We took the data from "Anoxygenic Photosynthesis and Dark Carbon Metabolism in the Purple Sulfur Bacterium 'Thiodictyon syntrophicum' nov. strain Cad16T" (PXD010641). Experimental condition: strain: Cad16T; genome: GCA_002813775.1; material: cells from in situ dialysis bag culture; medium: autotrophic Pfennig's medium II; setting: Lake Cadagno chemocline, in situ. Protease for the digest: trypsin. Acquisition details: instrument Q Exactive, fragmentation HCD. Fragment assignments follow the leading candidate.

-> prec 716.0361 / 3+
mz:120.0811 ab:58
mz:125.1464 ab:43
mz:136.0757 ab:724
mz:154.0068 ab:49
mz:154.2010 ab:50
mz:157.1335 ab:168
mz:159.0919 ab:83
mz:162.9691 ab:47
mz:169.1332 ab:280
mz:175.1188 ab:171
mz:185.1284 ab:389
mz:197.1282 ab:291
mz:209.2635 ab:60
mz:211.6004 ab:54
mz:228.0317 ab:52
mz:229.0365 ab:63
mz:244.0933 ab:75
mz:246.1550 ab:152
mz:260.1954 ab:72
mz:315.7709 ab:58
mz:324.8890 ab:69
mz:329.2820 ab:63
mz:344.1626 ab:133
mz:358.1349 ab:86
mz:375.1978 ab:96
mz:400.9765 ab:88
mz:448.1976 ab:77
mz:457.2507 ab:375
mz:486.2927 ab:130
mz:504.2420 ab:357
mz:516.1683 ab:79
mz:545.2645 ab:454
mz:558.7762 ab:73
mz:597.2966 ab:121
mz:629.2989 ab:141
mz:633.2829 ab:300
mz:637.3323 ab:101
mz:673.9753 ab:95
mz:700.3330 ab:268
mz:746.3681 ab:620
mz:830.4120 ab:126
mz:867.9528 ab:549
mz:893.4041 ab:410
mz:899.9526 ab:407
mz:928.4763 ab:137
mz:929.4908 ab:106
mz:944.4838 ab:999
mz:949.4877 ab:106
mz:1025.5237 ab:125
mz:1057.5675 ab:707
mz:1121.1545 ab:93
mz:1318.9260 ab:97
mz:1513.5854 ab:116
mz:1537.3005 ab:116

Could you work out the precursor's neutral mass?
2145.086 Da, where the mass equals 3 times (m/z − 1.00728).

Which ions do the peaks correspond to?
* 136.0757 = imm. Y
* 157.1335 = a2
* 169.1332 = internal PV-CO
* 175.1188 = y1
* 185.1284 = b2
* 197.1282 = internal PV
* 246.1550 = y2
* 344.1626 = internal PVM(ox)
* 375.1978 = y3
* 457.2507 = internal IPVM(ox)
* 504.2420 = y4
* 545.2645 = y9^2
* 597.2966 = internal PIRDD
* 633.2829 = y5
* 746.3681 = y6
* 867.9528 = y15-CH4SO^2
* 893.4041 = y7
* 899.9526 = y15^2
* 928.4763 = y8-CH4SO
* 944.4838 = b8
* 1025.5237 = y9-CH4SO
* 1057.5675 = b9

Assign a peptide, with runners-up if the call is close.
- LAYPIRDDIPVM(ox)LEEEAR - high, 99%

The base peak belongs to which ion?
m/z 944.4838 = b8; the first 8 residues (LAYPIRDD), charge 1+.

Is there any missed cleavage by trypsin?
The chain stayed uncut after R6, which makes 1.